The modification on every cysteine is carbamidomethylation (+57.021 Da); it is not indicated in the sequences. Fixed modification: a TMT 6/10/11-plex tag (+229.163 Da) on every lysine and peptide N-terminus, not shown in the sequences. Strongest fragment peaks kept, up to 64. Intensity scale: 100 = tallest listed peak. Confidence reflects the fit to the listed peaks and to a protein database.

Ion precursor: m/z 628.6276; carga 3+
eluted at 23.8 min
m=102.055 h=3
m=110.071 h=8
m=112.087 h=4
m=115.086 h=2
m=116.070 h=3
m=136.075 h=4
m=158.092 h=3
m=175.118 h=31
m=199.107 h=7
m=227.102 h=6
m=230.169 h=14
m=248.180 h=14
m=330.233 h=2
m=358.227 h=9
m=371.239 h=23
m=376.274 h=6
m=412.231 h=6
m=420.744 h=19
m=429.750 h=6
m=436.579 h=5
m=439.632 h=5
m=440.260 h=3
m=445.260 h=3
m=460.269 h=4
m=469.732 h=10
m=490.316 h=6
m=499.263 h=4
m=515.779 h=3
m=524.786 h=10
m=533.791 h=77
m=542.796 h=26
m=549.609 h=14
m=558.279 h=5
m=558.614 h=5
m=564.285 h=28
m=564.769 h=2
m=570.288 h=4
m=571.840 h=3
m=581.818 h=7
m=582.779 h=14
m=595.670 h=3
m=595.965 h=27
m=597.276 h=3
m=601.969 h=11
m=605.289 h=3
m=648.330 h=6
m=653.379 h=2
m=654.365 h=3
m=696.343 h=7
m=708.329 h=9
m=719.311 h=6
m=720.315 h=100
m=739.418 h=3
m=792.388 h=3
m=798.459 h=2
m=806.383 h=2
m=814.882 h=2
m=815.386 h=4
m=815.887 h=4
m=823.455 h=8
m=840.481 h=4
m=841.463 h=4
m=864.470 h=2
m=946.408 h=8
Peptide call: QSCDPEPFRS[+79.9663]PVR 99%
Mods: phosphorylation on S10 | Bond coverage: 7 of 12 | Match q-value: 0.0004 | Protein match: Drebrin-like b (dbnlb, F1QIB3) | Position in protein: 327-339 | Observed mass: 1882.861 Da
What each peak is: b4 = 720.315; y9-H3PO4²⁺ = 533.791; y1 = 175.118; prec-H3PO4³⁺ = 595.965; y3 = 371.239; y7-H3PO4²⁺ = 420.744; y9²⁺ = 582.779; cleaved tag = 230.169; y7²⁺ = 469.732; b10-H3PO4²⁺ = 708.329; b1 = 358.227; b6 = 946.408; internal PE-CO = 199.107; internal PE = 227.102; imm R-NH3 = 112.087; y7-H3PO4 = 840.481; b2 = 445.260; imm E = 102.055; b3 = 605.289; y1-NH3 = 158.092; y4-H3PO4 = 440.260; b12-H3PO4²⁺ = 806.383; a1 = 330.233

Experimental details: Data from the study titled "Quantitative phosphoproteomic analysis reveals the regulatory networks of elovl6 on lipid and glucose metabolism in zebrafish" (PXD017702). The sample was prepared from Danio rerio. Protein digestion was performed with trypsin. Fragmentation was carried out by HCD, with Q Exactive Plus as the instrument.